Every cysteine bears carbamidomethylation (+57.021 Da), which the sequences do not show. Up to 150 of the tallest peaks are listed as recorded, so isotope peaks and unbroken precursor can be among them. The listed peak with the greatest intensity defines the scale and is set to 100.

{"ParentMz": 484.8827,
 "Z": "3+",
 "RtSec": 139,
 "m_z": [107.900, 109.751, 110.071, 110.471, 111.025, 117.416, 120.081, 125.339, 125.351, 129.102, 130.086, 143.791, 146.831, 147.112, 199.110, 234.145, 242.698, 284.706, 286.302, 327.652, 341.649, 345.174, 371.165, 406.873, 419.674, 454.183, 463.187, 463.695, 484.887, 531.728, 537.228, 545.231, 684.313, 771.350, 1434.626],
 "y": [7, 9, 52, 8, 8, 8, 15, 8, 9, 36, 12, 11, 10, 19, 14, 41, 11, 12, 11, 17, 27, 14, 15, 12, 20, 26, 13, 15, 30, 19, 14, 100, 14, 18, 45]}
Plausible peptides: {"REGSDHSSSFESK": "fairly high"}
PTMs: none | Theoretical neutral mass: 1451.6277 Da | Precursor error: -1.0 ppm | Backbone bonds with an ion: 5 of 12 | Residues whose order the peaks leave open: R1-D5, S8-E11
Ions assigned: immonium H at 110.071; immonium F at 120.081; y1-18 at 129.102; y1-17 at 130.086; y1 at 147.112; y2 at 234.145; b6^2 at 341.649; y3-18 at 345.174; b8-18^2 at 419.674; b9-18^2 at 463.187; b5 at 545.231; y6 at 684.313; y7 at 771.350

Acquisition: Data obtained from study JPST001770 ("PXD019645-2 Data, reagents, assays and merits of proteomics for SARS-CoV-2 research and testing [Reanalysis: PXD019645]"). Proteolysis: trypsin. Acquired on Orbitrap Fusion Lumos.